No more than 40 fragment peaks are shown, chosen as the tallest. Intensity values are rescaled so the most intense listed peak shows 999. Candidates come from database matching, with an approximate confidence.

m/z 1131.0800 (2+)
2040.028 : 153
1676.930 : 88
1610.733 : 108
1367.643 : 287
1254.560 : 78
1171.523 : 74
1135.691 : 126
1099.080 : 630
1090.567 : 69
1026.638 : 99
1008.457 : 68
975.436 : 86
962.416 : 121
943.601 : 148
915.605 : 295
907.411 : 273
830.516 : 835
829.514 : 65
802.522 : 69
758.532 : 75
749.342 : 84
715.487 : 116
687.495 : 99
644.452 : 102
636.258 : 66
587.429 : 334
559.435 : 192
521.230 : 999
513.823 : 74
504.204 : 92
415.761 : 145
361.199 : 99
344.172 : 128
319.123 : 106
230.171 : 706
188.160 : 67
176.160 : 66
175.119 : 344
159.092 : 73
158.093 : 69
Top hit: (+229.16)-K(+229.16)GADIM(+15.99)YTGTLDC(+57.02)WR (99%)
Formula: C93[13C]8H159N23[15N]2O29S2 | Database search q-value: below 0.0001 | Protein match: ADP/ATP translocase 1 (Slc25a4, P48962) | Location: 245-259 | Organism: Mus musculus | Neutral mass: 2260.145 Da
Peak labels:
- 158.093: y1-NH3
- 159.092: imm W
- 175.119: y1
- 230.171: whole tag
- 344.172: y2-NH3
- 361.199: y2
- 504.204: y3-NH3
- 521.230: y3
- 559.435: a1
- 587.429: b1
- 636.258: y4
- 644.452: b2
- 687.495: a3
- 715.487: b3
- 749.342: y5
- 802.522: a4
- 830.516: b4
- 907.411: y7
- 915.605: a5
- 943.601: b5
- 1008.457: y8
- 1026.638: b6-CH4SO
- 1099.080: precursor-CH4SO++
- 1171.523: y9
- 1254.560: y10-CH4SO
- 1367.643: y11-CH4SO
- 1610.733: y14-CH4SO
- 1676.930: b12-CH4SO

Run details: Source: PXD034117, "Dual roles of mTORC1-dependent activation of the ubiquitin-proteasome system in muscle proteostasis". The specimen is from Mus musculus. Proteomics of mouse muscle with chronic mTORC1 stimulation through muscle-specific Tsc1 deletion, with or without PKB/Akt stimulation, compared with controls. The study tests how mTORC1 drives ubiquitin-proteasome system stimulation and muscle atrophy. Conditions of this sample: material: skeletal muscle. enzyme=trypsin. Spectrometer: Q Exactive HF.